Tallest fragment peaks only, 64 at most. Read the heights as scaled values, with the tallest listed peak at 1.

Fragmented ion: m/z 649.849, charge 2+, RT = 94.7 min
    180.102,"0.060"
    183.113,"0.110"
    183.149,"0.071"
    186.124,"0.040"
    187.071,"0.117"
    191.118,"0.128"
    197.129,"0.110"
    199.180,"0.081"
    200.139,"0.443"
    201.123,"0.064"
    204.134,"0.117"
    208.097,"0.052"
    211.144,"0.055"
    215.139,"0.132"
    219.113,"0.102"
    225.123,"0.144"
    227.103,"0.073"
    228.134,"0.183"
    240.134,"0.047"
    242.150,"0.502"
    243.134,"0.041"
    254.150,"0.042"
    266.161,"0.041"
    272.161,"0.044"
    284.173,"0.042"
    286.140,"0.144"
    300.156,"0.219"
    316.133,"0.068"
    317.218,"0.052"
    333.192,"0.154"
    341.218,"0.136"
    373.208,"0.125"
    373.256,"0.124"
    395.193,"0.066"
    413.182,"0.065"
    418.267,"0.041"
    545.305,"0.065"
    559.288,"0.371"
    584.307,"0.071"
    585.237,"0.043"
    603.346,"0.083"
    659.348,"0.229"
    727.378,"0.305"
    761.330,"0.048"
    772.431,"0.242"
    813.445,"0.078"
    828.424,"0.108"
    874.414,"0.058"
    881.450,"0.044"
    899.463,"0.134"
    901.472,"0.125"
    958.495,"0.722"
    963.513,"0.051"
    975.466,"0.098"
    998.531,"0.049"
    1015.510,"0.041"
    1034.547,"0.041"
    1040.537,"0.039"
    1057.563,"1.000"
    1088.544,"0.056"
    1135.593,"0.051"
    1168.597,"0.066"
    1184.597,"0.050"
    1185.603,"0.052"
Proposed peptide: IPLTIADSDPEK
Confidence in the match: 90%
Mods: none; Chemical formula: C57H95N13O21; Monoisotopic mass: 1297.6765 Da; Matched intensity: 7%; Backbone bonds with an ion: 6 of 11; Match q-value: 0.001
Assigned peaks:
- a2, 183.15
- b2, 211.14
- y3, 373.21
- y7, 761.33
- y8, 874.41
- y9, 975.47
- y10, 1088.54
- y11, 1185.60
Probable second peptide in the scan: IQVGEINGDVVR/2 at m/z 649.86, with b2 242.15, b3 341.22, y3 373.26, y5 545.31, y6 659.35, y7 772.43, y8 901.47, y9 958.50, y10 1057.56

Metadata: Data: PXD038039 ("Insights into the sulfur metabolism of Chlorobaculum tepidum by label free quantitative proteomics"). Derived from Chlorobaculum tepidum TLS. The sample: material: whole cell lysate; time: 40 hours post incubation. The peptides result from digestion with trypsin. How were the ions fragmented? By HCD.